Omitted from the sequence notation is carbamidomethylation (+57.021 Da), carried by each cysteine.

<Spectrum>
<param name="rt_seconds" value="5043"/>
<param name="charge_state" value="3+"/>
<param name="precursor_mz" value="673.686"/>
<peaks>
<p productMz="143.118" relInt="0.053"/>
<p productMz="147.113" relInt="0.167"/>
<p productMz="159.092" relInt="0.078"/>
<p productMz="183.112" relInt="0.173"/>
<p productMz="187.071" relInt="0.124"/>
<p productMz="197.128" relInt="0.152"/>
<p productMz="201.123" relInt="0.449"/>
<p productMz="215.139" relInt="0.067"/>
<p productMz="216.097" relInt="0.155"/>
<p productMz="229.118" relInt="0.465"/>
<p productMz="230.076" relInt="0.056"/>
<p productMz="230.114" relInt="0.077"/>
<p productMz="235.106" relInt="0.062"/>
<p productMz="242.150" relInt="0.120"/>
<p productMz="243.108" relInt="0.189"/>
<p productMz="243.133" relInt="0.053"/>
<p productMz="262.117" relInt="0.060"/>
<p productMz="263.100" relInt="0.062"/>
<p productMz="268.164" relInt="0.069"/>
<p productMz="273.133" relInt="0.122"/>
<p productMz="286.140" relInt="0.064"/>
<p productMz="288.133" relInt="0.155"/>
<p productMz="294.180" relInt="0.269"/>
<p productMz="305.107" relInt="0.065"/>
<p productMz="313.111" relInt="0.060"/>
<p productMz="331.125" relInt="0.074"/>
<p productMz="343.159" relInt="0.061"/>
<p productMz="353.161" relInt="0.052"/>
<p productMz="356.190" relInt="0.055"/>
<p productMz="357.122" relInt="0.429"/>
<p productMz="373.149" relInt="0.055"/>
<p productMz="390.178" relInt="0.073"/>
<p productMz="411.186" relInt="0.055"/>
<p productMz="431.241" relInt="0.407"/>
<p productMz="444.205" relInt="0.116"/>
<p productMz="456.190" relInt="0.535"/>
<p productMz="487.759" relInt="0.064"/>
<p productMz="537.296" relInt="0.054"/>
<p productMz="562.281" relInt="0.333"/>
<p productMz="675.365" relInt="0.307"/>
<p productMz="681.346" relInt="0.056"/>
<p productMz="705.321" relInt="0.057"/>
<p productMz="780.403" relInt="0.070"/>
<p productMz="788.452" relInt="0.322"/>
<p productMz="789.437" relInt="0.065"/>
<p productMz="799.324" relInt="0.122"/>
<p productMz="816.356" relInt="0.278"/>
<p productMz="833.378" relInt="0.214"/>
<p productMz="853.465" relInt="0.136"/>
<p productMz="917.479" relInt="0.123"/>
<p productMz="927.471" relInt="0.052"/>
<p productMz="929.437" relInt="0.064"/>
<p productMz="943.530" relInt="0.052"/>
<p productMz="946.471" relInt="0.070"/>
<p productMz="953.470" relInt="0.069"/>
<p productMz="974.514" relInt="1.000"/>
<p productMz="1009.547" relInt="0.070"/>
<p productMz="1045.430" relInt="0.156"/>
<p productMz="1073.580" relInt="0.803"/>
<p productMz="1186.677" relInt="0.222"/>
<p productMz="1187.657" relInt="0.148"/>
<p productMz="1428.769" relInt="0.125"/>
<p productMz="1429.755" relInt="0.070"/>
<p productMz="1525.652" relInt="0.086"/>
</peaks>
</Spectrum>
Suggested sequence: IDNTFNQIVGELIMHFK
Estimated confidence: 99%
Other contenders: nothing close
Formula: C92H143N23O26S
Matched intensity: 69%
Bond coverage: 16 of 16
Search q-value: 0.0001
Stretches of unproven order: none
Interpreted peaks: y1 147.113, internal-GE 187.071, a2 201.123, internal-EL-CO 215.139, internal-NT 216.097, b2 229.118, internal-DN 230.076, internal-QI 242.150, internal-NQ 243.108, internal-EL 243.133, internal-FN 262.117, y4-NH3 2+ 273.133, internal-VGE 286.140, y2 294.180, internal-DNT 331.125, b3 343.159, internal-NQI 356.190, internal-FNQ 390.178, y3 431.241, b4 444.205, y8 2+ 487.759, y9 2+ 537.296, y4 562.281, y5 675.365, b6 705.321, y6 788.452, b7-NH3 816.356, b7 833.378, y7 917.479, b8-NH3 929.437, b8 946.471, y16 2+ 953.470, y8 974.514, y9 1073.580, y10 1186.677, y12 1428.769

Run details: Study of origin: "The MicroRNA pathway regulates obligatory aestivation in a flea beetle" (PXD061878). Organism(s): Psylliodes chrysocephalus. Sample conditions: material: whole body, adult females (pool of 4). Cleaved with trypsin. The peptide ions were fragmented by HCD; the mass spectrometer was Q Exactive.